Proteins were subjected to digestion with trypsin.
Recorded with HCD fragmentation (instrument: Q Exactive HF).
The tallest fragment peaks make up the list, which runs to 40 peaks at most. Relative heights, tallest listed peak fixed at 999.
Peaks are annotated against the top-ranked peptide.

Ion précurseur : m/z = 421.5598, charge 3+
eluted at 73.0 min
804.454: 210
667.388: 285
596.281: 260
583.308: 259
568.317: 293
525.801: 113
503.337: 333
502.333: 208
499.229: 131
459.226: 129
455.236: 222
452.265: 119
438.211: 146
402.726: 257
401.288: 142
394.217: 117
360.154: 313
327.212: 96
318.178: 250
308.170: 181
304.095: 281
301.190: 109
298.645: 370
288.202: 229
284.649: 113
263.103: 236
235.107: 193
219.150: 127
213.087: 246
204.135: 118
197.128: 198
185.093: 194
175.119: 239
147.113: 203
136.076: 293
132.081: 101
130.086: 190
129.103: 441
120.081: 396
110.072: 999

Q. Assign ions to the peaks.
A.
110.07,immonium H
120.08,immonium F
129.10,y1-H2O
130.09,y1-NH3
147.11,y1
185.09,a2
204.14,y2
213.09,b2
235.11,DF-CO internal
263.10,DF internal
298.65,b5++
318.18,y3
360.15,b3
394.22,y7-NH3++
402.73,y7++
438.21,y4-NH3
452.27,y8++
455.24,y4
459.23,b4
499.23,DFVH internal
525.80,y9++
568.32,y5
583.31,y10++
596.28,b5
667.39,y6
804.45,y7

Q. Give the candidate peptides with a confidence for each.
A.
* PDFVHVLHNGK (confidence 99%)

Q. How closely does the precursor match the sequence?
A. The error is +0.6 ppm, given a calculated m/z of 421.5595.

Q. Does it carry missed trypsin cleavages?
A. The peptide contains none.

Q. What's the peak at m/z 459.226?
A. The peak at m/z 459.226 is the ion b4, which here means the first 4 residues (PDFV), charge 1+.